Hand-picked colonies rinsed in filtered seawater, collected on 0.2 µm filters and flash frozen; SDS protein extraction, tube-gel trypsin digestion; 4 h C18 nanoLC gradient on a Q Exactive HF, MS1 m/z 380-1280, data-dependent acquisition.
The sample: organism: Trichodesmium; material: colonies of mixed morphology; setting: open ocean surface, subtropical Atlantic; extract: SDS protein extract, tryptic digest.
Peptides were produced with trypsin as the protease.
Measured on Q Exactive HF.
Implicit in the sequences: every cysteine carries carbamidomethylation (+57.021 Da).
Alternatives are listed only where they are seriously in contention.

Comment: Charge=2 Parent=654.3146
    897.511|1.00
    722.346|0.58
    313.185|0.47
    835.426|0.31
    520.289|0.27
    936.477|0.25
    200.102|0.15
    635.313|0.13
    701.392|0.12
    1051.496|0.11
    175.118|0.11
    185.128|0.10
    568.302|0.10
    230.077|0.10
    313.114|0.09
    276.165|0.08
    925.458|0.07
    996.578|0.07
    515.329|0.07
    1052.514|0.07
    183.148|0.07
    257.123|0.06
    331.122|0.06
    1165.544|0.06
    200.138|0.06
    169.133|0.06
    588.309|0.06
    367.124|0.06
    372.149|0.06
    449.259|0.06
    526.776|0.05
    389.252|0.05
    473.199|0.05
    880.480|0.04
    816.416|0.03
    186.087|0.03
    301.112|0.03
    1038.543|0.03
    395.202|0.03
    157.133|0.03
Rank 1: AANDTISDMLTR, confident
PTMs: none | Theoretical neutral mass: 1306.6187 Da | Explained intensity: 46%
Labelled peaks:
mz,ion
175.118,y1
276.165,y2
389.252,y3
520.289,y4
635.313,y5
722.346,y6
835.426,y7
936.477,y8
1051.496,y9
1165.544,y10
257.123,b3
372.149,b4
473.199,b5
186.087,int. AN
230.077,int. ND
301.112,int. AND
313.114,int. NDT-H2O
331.122,int. NDT